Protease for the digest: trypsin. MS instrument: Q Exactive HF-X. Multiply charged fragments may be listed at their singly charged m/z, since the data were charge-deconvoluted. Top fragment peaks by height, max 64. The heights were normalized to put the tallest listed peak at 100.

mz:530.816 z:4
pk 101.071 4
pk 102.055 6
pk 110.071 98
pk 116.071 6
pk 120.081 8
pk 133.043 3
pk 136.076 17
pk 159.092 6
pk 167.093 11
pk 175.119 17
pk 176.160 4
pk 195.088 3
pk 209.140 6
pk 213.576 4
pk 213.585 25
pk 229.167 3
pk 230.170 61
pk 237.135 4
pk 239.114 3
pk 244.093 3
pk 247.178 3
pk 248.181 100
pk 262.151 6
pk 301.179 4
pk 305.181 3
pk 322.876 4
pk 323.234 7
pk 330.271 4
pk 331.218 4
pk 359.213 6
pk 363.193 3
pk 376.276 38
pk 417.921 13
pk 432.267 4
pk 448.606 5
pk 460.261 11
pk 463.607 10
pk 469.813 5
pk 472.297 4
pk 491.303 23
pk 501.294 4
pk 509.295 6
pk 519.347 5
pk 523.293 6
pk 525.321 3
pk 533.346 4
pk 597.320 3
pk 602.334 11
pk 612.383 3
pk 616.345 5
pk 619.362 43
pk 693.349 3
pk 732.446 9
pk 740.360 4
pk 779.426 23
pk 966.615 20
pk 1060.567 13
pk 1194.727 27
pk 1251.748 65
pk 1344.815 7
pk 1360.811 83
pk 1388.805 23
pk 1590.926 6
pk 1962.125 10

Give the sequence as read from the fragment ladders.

Given a precursor m/z of 530.816 and a charge of 4+, the neutral mass equals 2119.235 Da.

y fragments, read from the C-terminus, starting with one water and one proton (19.018):
y1 376.276: +357.258 = K(+229.16)
y2 491.303: +115.027 = D
y3 619.362: +128.059 = Q
y4 732.446: +113.084 = L/I
How far from the last y ion to MH+? 1387.80 = an unresolved gap

b series, read from the N-terminus, starting from a proton (1.007):
b1 359.213: +358.206 = E with the terminal +229.16
b2 472.297: +113.084 = L/I
b4 966.615: +494.318 = perhaps H + K(+229.16) (order unknown)
b6 1194.727: +228.112 = perhaps D + L/I, or E + V, or M + P (order unknown)
b7 1251.748: +57.021 = G
b8 1388.805: +137.057 = H

Sequence with mass gaps: [TMT6plex]-EL[gap 494.318][gap 228.112]GHLQDK[TMT6plex]. L stands for leucine or isoleucine, which have the same mass.

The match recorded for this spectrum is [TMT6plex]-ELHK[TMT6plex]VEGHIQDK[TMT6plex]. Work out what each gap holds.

- HK[TMT6plex]: calculated 494.317, observed 494.318
- VE: calculated 228.111, observed 228.112
Whole peptide: calculated 2119.236 Da, measured 2119.235.

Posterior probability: 99%
Explained peaks:
m/z 376.276: y1
m/z 491.303: y2
m/z 619.362: y3
m/z 732.446: y4
m/z 359.213: b1
m/z 472.297: b2
m/z 305.181: b3++
m/z 966.615: b4
m/z 322.876: b4+++
m/z 533.346: b5++
m/z 1194.727: b6
m/z 1251.748: b7
m/z 417.921: b7+++
m/z 1388.805: b8
m/z 463.607: b8+++
m/z 602.334: y3-NH3
m/z 301.179: y3-H2O++
m/z 331.218: a1
m/z 1360.811: a8
m/z 167.093: int GH-CO
m/z 195.088: int GH
m/z 244.093: int QD
m/z 101.071: Q immonium
m/z 102.055: E immonium
m/z 110.071: H immonium
m/z 230.170: intact tag